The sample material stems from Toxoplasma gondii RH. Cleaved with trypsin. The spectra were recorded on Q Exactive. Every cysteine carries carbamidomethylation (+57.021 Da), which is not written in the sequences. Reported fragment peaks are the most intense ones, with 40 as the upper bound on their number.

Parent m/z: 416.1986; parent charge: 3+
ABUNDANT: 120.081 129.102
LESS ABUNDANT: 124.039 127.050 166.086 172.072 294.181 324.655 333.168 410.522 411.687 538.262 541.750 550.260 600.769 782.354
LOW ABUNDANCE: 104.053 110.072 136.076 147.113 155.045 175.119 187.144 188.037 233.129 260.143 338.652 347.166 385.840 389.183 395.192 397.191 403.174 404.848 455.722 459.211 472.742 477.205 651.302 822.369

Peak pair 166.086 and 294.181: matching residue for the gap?
A gap of 128.095 fits lysine (K), residue mass 128.095.

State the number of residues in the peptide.
10 amino acid residues.

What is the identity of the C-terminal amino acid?
Phenylalanine [F].

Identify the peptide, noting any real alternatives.
1) GNMRPHEMKF, probability 99%

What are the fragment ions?
imm F = 120.08, y1 = 166.09, precursor-NH3+++ = 410.52, b7++ = 411.69, y8++ = 538.26, b2 = 172.07, y2 = 294.18, b2-NH3 = 155.05, imm H = 110.07, b7-NH3++ = 403.17, b7 = 822.37, b6++ = 347.17, y9+++ = 397.19, imm M = 104.05, int(MK) = 260.14, b4 = 459.21, b8++ = 477.21, b6-NH3++ = 338.65, y7++ = 472.74, int(EMK) = 389.18